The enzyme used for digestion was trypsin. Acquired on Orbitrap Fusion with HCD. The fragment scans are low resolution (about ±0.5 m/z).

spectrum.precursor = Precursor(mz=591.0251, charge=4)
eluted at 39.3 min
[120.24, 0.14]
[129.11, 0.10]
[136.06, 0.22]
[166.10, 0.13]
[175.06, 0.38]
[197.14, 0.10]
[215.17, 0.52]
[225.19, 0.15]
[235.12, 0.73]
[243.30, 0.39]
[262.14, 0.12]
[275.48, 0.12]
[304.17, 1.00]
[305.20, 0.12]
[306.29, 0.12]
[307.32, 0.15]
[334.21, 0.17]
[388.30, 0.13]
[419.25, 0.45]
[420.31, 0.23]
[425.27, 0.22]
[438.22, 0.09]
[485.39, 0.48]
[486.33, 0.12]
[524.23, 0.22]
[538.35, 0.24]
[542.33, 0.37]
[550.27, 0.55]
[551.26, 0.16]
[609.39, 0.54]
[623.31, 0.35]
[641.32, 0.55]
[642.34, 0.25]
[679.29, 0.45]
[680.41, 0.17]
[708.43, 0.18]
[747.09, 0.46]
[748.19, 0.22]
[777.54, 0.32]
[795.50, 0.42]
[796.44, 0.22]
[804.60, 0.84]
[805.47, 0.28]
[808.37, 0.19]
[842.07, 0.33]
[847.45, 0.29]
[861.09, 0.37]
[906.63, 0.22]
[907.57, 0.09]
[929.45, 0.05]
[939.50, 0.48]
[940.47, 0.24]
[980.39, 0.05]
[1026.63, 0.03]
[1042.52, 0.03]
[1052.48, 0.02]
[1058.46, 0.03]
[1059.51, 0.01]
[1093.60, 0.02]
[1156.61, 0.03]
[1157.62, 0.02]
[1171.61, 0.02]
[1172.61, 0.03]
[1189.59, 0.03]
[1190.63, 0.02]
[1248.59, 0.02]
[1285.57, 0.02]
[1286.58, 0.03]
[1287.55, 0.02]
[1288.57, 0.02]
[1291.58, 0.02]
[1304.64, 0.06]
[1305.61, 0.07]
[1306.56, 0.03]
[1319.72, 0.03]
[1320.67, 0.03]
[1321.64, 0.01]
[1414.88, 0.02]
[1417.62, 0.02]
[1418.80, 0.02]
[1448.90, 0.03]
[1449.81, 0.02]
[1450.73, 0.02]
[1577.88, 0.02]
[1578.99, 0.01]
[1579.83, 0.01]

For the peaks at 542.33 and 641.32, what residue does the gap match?
The difference is 98.99, which corresponds to valine (V), residue mass 99.07.

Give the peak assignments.
  136.06 imm Y
  175.06 y1
  235.12 b2
  304.17 y2
  419.25 y3
  438.22 b4-NH3
  524.23 b5-H2O
  542.33 b5
  550.27 y4
  551.26 y4 iso1
  623.31 b6-H2O
  641.32 b6
  642.34 b6 iso1
  679.29 y5
  680.41 y5 iso1
  747.09 y12^2
  777.54 b14^2
  795.50 y13-H2O^2
  804.60 y13^2
  808.37 y6
  842.07 b15^2
  861.09 y14^2
  906.63 b16^2
  980.39 y8
  1093.60 y9

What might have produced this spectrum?
PHYGSVLDNERLTAEEMDER
Match confidence: firm

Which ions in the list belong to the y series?
y1, y2, y3, y4, y5, y6, y8, y9, y12, y13 and y14.

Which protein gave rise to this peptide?
Ras GTPase-activating-like protein IQGAP1 (IQGAP1, P46940), residues 15 to 34.

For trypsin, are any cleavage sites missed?
Missed cleavage count: 1; located after R11.

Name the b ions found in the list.
b2, b5, b6, b14, b15 and b16.